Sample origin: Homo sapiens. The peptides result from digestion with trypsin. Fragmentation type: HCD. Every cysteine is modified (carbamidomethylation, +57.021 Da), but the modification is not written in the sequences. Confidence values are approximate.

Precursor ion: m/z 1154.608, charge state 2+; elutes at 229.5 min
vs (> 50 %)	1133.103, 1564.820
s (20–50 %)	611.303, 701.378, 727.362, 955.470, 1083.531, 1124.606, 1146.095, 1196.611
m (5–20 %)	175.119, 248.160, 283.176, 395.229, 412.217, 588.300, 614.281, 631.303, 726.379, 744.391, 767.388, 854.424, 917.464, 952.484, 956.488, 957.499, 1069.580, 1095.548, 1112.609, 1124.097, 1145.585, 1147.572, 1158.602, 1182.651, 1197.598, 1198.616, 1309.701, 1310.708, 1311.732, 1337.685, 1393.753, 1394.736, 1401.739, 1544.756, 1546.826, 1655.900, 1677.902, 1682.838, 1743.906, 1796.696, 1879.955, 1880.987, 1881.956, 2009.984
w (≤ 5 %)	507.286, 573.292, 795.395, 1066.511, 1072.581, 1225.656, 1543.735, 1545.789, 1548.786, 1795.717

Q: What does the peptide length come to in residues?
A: Its length is 21 residues.

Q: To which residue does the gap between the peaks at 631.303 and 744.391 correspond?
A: That is a gap of 113.088, so it matches leucine or isoleucine (L/I) (residue mass 113.084).

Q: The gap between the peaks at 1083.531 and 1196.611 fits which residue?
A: Peak-to-peak difference 113.080; matches leucine or isoleucine (L/I), residue mass 113.084.

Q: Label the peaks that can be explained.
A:
- y2 +TK, 248.160
- y3 +F, 395.229
- y5 +SE, 611.303
- y7 +GV, 767.388
- y8 +S, 854.424
- y9 +T, 955.470
- y10 +Q, 1083.531
- y11 +L, 1196.611
- y12 +I, 1309.701
- y15 +PSA, 1564.820
- y16 +L, 1677.902
- y18 +SD, 1879.955
- b5, 631.303
- b6 +L, 744.391
- b18^2, 957.499
- y10-NH3, 1066.511
- b2-NH3, 283.176
- b3-NH3, 412.217
- b5-NH3, 614.281
- b6-H2O, 726.379
- b6-NH3, 727.362
- prec-H2O^2, 1145.585
- prec-NH3^2, 1146.095
- y12 M+1, 1310.708

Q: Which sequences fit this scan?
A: (carb)-KKESDLPSAILQTSGVSEFTK, 99%

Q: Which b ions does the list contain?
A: b5, b6 and b18.

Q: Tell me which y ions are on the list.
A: y2, y3, y5, y7, y8, y9, y10, y11, y12, y15, y16 and y18.

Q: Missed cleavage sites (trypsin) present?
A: Missed after K1 and K2; count 2.

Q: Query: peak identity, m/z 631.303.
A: m/z: 631.303 | Ion: b5 | Description: the first 5 residues (KKESD), charge 1+